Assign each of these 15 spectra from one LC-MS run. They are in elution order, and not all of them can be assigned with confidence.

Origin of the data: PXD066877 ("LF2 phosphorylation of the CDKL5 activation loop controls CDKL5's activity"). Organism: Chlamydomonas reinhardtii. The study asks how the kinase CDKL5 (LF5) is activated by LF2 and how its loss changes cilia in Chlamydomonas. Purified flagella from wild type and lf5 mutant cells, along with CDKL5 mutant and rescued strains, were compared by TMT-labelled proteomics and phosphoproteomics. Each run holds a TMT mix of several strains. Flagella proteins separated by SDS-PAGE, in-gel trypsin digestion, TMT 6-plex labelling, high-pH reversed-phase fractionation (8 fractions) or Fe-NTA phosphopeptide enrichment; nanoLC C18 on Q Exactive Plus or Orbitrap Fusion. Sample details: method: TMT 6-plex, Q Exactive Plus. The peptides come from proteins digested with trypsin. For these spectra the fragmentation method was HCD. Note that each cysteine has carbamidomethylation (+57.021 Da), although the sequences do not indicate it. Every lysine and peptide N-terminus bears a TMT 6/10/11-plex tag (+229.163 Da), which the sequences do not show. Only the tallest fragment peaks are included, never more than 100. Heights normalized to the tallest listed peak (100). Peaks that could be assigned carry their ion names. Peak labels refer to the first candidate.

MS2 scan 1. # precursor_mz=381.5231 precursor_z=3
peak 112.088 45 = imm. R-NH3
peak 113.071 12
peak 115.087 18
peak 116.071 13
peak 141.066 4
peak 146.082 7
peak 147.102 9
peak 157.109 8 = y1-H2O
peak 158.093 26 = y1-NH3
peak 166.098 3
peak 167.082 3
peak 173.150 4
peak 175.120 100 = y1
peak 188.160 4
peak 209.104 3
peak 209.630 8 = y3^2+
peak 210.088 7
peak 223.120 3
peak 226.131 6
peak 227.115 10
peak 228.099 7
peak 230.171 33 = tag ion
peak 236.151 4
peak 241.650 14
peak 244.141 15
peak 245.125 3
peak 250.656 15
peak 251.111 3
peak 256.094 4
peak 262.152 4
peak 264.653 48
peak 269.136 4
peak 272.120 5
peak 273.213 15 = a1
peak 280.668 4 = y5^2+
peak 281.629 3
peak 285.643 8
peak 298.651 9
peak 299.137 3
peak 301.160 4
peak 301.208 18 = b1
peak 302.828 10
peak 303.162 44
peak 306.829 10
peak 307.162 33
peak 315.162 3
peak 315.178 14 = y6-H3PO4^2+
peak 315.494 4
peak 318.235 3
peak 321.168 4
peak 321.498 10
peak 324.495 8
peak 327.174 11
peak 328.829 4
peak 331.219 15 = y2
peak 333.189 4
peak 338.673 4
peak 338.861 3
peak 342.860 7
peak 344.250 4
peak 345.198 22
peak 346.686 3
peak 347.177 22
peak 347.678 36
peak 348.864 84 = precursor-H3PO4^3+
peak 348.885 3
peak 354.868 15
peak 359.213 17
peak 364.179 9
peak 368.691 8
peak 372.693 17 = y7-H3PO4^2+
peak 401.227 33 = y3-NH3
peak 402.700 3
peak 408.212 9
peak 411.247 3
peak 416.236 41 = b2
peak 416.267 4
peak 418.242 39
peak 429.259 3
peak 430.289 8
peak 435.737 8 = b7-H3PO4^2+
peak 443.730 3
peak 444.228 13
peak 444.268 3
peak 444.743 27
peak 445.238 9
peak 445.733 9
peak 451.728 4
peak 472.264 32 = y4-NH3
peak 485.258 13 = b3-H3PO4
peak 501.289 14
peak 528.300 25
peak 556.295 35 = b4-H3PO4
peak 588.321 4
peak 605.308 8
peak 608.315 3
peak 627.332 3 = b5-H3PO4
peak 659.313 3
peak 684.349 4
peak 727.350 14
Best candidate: ADS[Phospho]AASRR 95%
Theoretical neutral mass: 1141.5444 Da | Cleavages seen: 6 of 7 | Organism: Chlamydomonas reinhardtii | Order not fixed by the main ion series: none

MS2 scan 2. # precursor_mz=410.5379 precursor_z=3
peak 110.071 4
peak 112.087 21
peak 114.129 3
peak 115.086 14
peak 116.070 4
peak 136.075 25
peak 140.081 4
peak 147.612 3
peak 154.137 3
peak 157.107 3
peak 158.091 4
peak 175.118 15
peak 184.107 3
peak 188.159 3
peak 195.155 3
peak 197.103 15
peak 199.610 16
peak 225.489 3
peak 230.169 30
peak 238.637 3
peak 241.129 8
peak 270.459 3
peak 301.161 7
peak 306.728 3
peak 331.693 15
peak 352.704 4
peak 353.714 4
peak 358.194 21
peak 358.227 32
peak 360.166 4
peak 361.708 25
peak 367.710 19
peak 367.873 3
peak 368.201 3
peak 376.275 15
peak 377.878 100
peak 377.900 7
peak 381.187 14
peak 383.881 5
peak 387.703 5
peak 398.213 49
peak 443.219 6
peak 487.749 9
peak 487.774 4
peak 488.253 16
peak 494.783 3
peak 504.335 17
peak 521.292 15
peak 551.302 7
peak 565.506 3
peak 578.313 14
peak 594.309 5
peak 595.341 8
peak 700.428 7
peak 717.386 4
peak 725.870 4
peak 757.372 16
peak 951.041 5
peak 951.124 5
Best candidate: unknown

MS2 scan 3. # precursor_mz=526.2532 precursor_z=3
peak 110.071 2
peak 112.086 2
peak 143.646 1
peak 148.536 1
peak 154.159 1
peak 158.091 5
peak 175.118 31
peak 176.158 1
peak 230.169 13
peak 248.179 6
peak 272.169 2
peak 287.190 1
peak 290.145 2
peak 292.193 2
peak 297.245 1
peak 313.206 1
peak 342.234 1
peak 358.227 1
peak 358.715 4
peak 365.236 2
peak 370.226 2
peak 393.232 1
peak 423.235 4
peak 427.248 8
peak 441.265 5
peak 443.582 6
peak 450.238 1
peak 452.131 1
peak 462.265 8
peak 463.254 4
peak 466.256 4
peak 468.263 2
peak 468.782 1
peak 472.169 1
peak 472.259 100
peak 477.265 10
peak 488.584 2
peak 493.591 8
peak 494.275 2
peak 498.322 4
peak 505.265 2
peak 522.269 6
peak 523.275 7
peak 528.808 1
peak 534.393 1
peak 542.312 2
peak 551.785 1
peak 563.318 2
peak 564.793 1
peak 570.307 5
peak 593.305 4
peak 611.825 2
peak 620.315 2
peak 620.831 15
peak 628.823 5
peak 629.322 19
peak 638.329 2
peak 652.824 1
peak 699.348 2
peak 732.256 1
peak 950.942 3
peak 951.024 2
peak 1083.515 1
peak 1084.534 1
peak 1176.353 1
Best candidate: unidentified

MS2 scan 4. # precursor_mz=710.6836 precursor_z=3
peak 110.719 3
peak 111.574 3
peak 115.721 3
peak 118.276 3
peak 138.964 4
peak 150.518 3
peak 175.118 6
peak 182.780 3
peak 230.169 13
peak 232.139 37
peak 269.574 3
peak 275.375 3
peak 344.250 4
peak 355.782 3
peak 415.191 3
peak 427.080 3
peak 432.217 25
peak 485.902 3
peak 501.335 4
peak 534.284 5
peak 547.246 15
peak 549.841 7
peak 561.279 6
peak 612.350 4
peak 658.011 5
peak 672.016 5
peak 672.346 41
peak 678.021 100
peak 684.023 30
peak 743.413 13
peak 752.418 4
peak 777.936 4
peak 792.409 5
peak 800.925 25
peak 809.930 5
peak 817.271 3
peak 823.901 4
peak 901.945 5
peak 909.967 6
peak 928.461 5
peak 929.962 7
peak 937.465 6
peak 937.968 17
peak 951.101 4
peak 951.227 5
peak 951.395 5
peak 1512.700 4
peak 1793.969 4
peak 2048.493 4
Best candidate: no reliable match

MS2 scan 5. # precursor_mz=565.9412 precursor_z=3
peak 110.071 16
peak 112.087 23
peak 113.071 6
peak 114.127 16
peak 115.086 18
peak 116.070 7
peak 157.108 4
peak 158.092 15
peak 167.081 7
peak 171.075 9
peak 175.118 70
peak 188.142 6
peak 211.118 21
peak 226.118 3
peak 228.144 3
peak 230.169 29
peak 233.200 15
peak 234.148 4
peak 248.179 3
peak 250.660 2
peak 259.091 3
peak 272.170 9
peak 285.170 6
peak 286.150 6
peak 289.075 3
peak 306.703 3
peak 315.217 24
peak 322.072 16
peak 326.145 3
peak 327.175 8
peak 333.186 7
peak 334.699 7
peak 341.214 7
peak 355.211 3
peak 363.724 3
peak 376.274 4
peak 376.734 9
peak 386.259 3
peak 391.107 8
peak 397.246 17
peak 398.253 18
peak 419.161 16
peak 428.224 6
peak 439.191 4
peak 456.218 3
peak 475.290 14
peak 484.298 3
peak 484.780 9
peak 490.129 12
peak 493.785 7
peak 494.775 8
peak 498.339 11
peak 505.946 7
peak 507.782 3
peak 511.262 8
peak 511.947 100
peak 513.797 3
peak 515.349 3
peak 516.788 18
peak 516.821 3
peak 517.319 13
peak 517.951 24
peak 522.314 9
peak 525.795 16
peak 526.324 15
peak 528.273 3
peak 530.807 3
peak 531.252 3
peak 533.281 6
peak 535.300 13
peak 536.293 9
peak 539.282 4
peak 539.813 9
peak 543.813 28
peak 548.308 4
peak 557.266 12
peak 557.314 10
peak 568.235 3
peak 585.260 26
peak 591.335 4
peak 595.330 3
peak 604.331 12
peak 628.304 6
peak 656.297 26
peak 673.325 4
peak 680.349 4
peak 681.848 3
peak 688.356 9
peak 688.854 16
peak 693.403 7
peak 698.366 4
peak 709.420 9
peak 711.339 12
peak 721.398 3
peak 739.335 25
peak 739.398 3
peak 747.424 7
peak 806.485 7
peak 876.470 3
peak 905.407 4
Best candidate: not identified

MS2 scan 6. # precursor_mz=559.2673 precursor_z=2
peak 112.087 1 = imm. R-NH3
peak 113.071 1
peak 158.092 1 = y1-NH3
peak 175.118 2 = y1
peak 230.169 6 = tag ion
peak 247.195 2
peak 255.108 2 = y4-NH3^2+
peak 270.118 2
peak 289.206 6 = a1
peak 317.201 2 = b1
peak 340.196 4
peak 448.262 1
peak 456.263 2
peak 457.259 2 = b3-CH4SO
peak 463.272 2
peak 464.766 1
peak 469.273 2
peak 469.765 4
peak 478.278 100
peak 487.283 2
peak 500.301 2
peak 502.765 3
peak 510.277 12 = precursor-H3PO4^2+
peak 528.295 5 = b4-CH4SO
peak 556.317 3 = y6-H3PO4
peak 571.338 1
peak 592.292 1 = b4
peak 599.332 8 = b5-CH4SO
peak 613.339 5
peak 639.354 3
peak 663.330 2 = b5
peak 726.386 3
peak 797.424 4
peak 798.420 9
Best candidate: SM[Oxidation]GAALS[Phospho]R 85%
Theoretical neutral mass: 1116.5202 Da | Cleavages seen: 4 of 7 | Organism: Chlamydomonas reinhardtii | Order not fixed by the main ion series: M2-A4, L6-S7

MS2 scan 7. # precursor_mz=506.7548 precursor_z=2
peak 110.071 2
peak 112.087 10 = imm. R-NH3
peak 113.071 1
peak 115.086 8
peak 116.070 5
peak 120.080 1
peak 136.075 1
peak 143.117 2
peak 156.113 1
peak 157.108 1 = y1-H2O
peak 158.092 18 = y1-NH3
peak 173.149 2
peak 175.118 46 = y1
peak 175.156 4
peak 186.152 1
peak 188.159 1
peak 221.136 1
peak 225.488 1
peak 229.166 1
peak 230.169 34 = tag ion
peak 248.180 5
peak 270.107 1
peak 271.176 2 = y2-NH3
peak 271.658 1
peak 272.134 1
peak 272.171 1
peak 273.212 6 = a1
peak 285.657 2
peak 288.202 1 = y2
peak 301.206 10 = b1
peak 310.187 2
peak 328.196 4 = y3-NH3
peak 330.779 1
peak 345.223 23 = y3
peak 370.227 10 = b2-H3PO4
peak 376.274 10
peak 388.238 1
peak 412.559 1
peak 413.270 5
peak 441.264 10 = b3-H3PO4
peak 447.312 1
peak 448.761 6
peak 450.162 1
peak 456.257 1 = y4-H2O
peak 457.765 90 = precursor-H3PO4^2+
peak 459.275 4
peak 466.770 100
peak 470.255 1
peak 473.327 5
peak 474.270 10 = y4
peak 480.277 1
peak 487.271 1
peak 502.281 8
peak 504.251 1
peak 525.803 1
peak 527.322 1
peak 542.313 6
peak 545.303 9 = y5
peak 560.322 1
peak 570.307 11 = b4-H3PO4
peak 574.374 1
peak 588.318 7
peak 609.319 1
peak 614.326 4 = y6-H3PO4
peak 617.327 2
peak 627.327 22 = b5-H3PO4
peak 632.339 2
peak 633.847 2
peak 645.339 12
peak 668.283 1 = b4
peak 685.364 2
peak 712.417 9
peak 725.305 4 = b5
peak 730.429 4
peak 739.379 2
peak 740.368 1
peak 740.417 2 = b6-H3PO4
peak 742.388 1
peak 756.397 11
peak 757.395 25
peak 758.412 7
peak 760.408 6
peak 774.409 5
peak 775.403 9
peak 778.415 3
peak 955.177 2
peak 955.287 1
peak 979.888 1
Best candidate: AS[Phospho]AEGLR 95%
Theoretical neutral mass: 1011.4953 Da | Cleavages seen: 6 of 6 | Organism: Chlamydomonas reinhardtii | Order not fixed by the main ion series: none

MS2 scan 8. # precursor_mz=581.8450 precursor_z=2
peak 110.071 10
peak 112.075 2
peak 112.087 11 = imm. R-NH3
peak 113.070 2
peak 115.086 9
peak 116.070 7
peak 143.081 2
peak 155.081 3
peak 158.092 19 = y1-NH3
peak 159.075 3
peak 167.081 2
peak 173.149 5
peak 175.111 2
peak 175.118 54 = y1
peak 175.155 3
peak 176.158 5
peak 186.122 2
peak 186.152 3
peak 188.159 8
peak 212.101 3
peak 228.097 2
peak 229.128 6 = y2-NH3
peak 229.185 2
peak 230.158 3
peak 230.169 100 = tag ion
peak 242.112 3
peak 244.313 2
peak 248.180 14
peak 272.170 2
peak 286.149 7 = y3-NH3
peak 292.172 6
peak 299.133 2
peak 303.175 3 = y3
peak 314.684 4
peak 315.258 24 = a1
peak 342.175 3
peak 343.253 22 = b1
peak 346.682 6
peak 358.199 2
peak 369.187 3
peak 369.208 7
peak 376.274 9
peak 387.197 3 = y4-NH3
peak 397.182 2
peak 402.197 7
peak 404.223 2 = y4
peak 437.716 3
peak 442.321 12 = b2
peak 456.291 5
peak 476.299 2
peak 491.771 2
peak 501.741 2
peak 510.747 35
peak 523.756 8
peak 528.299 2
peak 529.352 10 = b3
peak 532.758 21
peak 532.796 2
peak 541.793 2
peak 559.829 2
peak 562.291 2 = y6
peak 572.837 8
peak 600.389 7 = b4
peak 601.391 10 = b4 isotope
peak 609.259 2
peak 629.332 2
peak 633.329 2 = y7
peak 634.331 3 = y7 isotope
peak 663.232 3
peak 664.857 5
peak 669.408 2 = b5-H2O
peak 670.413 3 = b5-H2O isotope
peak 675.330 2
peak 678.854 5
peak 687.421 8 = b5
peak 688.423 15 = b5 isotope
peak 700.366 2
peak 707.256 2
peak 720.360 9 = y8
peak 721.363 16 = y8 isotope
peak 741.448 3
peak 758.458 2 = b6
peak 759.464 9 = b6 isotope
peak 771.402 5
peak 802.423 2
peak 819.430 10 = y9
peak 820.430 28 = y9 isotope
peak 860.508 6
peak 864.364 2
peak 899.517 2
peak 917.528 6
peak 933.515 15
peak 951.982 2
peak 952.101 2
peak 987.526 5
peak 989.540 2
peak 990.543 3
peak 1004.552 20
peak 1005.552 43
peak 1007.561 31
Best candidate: IVSASATGAR with an M+1 precursor 90%
Theoretical neutral mass: 1160.6716 Da | Cleavages seen: 8 of 9 | Order not fixed by the main ion series: G8-A9

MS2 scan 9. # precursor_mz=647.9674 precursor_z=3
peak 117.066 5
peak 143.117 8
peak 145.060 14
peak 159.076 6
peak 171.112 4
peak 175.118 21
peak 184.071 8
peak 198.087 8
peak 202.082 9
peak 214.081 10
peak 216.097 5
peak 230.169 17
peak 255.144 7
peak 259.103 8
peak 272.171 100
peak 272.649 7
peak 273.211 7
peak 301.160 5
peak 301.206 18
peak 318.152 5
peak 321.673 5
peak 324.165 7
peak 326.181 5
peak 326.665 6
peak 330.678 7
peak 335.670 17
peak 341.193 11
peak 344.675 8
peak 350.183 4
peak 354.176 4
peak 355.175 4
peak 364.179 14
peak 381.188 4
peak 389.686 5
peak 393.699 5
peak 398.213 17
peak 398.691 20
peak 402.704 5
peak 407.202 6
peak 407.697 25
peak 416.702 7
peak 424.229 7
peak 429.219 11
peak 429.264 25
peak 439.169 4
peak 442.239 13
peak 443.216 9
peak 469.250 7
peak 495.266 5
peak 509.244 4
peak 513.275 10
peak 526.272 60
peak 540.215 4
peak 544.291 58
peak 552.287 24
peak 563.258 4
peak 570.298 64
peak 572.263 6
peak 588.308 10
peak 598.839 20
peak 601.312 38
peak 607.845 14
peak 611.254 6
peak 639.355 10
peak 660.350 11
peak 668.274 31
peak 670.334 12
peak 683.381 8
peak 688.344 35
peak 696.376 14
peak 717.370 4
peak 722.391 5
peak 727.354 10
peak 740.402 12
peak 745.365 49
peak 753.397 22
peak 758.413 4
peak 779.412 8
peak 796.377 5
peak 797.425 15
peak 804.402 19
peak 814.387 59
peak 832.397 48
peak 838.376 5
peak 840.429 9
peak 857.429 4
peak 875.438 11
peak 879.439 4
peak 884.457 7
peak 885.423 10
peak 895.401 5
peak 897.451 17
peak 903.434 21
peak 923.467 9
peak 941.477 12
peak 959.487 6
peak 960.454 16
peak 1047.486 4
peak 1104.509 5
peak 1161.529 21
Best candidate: no peptide assigned

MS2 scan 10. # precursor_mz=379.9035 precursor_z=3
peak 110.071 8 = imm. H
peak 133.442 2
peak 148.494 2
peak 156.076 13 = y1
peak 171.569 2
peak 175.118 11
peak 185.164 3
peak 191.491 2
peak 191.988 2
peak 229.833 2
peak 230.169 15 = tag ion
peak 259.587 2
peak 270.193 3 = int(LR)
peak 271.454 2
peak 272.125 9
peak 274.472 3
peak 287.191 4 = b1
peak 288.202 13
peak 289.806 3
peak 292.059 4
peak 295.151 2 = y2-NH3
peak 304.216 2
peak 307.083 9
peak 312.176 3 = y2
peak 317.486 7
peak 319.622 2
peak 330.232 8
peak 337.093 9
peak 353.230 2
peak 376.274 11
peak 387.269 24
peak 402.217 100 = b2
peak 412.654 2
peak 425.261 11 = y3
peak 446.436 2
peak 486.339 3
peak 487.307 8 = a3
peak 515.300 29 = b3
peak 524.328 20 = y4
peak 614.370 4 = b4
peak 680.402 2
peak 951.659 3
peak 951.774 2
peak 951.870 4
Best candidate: GDIVVLRH 98%
Theoretical neutral mass: 1136.6869 Da | Cleavages seen: 7 of 7 | Organism: Chlamydomonas reinhardtii | Order not fixed by the main ion series: none

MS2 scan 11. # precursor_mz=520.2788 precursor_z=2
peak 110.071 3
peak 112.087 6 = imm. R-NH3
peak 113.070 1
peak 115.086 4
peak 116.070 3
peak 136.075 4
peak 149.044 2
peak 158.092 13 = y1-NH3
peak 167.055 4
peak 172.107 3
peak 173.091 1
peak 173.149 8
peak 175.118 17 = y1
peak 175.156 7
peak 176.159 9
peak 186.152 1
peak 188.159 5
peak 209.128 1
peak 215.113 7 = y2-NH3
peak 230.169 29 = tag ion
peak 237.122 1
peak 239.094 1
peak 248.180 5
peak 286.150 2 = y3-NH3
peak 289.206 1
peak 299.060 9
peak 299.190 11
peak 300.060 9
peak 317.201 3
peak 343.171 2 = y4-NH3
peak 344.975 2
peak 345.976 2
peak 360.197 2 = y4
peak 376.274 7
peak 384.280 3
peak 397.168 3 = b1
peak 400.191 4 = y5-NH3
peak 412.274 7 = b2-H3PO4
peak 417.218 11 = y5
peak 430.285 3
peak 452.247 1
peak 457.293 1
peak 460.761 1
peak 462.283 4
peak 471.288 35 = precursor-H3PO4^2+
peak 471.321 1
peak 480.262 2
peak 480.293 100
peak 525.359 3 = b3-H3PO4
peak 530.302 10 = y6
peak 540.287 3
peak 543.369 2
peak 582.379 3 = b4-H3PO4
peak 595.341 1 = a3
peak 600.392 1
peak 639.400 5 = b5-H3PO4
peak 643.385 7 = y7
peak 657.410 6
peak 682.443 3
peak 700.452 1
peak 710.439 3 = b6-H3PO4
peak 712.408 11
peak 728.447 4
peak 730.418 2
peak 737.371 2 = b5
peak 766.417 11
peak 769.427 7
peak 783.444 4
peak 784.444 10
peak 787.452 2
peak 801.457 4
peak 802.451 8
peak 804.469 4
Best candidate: S[Phospho]LLGGAGR 99%
Theoretical neutral mass: 1038.5426 Da | Cleavages seen: 6 of 7 | Order not fixed by the main ion series: A6-G7

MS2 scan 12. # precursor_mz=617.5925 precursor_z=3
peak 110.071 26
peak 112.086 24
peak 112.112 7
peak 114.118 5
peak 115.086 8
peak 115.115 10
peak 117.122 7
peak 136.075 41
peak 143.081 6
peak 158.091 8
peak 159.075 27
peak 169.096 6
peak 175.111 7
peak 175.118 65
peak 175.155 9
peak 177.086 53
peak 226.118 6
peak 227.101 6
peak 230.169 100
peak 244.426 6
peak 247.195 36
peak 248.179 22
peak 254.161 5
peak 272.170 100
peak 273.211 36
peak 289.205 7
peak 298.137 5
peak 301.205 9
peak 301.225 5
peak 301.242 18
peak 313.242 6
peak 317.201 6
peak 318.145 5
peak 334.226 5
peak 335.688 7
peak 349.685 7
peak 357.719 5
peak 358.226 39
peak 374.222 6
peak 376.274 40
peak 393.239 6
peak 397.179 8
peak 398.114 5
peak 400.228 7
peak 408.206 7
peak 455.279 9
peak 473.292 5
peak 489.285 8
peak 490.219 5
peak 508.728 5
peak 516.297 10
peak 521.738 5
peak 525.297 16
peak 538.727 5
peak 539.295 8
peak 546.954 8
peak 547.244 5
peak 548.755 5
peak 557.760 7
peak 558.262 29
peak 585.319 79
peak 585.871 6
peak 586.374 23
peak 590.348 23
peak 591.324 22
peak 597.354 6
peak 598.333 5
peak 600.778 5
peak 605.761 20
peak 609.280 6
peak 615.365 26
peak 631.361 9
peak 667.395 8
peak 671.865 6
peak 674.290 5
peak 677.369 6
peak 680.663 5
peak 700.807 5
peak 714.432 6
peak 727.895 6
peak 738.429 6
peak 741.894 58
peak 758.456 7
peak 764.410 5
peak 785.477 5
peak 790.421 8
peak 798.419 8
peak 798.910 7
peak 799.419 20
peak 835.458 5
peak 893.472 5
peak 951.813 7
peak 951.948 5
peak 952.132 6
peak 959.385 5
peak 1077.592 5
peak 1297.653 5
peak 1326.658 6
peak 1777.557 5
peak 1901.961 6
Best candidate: no confident match

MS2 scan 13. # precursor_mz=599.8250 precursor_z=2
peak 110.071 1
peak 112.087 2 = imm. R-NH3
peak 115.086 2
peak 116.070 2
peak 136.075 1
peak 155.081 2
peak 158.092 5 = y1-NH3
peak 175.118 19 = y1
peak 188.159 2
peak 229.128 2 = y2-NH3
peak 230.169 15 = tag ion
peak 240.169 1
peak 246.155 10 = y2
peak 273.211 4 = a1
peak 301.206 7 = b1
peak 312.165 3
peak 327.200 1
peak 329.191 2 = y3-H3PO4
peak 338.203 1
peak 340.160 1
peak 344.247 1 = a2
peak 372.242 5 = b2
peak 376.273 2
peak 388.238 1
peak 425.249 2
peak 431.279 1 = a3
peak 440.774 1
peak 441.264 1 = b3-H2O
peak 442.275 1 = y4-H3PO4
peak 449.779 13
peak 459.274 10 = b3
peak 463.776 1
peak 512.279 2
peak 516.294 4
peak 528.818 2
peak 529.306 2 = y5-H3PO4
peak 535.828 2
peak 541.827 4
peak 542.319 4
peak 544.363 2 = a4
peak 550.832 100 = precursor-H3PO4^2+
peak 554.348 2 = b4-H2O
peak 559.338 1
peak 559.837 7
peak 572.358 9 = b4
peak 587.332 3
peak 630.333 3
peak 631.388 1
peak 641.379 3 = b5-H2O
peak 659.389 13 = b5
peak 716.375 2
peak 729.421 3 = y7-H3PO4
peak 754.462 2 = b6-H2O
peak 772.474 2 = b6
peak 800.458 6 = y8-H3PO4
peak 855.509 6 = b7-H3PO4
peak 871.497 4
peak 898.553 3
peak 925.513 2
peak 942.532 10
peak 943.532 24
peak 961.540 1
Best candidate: AASLSLT[Phospho]AR 98%
Theoretical neutral mass: 1197.6321 Da | Cleavages seen: 8 of 8 | Organism: Chlamydomonas reinhardtii | Order not fixed by the main ion series: none

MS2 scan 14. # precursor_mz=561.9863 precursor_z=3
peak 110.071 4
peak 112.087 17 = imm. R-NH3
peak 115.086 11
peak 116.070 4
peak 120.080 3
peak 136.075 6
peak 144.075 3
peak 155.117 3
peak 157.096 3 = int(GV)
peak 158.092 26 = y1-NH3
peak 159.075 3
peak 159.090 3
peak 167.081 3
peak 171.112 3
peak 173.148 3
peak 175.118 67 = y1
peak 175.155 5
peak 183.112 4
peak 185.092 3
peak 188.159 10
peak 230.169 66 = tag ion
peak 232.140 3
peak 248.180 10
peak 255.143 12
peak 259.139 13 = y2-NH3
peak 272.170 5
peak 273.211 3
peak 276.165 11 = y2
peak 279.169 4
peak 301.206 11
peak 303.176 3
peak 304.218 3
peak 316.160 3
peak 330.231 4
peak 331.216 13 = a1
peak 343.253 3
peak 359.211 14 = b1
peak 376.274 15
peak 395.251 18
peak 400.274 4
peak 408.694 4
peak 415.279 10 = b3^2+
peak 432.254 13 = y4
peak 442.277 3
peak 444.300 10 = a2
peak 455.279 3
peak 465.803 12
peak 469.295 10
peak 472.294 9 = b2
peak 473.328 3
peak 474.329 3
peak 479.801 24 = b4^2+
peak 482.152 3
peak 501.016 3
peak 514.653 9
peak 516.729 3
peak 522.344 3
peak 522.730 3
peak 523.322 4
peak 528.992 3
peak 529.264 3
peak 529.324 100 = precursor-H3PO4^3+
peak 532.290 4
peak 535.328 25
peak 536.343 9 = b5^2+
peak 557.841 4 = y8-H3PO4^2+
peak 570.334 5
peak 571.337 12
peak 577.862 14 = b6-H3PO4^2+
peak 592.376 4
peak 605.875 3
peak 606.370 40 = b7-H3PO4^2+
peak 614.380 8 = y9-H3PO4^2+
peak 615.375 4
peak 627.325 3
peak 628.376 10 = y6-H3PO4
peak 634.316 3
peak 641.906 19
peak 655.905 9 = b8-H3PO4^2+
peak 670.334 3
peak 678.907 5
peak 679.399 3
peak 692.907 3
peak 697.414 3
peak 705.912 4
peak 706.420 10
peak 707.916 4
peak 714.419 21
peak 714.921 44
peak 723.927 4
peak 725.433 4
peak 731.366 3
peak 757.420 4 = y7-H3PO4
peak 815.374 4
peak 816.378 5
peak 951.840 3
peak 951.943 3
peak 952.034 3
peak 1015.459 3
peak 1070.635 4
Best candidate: ELKELT[Phospho]GVTR 99%
Theoretical neutral mass: 1682.9374 Da | Cleavages seen: 8 of 9 | Organism: Chlamydomonas reinhardtii | Order not fixed by the main ion series: G7-V8

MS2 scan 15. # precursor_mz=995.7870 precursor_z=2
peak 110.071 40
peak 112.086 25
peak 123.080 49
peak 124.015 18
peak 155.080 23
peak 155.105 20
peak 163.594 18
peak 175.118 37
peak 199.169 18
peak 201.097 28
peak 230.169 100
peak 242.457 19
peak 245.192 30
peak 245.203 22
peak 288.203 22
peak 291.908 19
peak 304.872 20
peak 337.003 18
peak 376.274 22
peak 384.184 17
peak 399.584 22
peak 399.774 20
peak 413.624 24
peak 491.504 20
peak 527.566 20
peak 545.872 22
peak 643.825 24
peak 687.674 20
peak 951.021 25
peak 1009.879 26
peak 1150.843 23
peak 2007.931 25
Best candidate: unidentified